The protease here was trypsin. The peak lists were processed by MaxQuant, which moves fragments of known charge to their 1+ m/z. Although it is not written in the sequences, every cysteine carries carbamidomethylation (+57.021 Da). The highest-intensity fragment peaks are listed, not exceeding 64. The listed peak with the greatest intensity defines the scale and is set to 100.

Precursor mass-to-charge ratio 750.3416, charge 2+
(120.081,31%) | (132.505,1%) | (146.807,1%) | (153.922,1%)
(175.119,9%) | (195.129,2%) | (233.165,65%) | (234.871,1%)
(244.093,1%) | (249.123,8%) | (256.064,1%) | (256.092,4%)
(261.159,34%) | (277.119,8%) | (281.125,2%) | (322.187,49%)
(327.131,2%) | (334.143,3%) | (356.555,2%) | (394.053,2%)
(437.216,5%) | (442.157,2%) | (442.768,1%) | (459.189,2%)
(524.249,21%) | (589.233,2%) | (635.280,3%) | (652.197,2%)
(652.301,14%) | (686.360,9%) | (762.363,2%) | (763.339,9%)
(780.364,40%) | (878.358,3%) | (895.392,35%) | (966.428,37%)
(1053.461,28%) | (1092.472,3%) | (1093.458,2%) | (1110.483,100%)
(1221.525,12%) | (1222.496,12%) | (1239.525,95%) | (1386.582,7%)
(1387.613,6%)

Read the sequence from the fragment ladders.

The precursor at m/z 750.3416, charge 2+, has a neutral mass of 1498.669 Da.

y series, reading in from the C-terminus, initial value water plus a proton (19.018):
y1 175.119: +156.101 = R
y2 322.187: +147.068 = F
y3 437.216: +115.029 = D
y4 524.249: +87.033 = S
y5 652.301: +128.052 = Q
y6 780.364: +128.063 = Q
y7 895.392: +115.028 = D
y8 966.428: +71.036 = A
y9 1053.461: +87.033 = S
y10 1110.483: +57.022 = G
y11 1239.525: +129.042 = E
y12 1386.582: +147.057 = F
Step from the last y ion to MH+: 113.09 = L/I

It matches LFEGSADQQSDFR, which is 1498.669 Da by calculation. The steps do not tell L from I, so the letters chosen there are not shown by the ladders.

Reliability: high
Labelled peaks: F immonium 120.081, y1 175.119, a2 233.165, int. DQ 244.093, int. FE-CO 249.123, b2 261.159, int. FE 277.119, y2 322.187, y3 437.216, y4 524.249, y5-NH3 635.280, y5 652.301, y6-NH3 763.339, y6 780.364, y7-NH3 878.358, y7 895.392, y8 966.428, y9 1053.461, y10-H2O 1092.472, y10-NH3 1093.458, y10 1110.483, y11-H2O 1221.525, y11-NH3 1222.496, y11 1239.525, y12 1386.582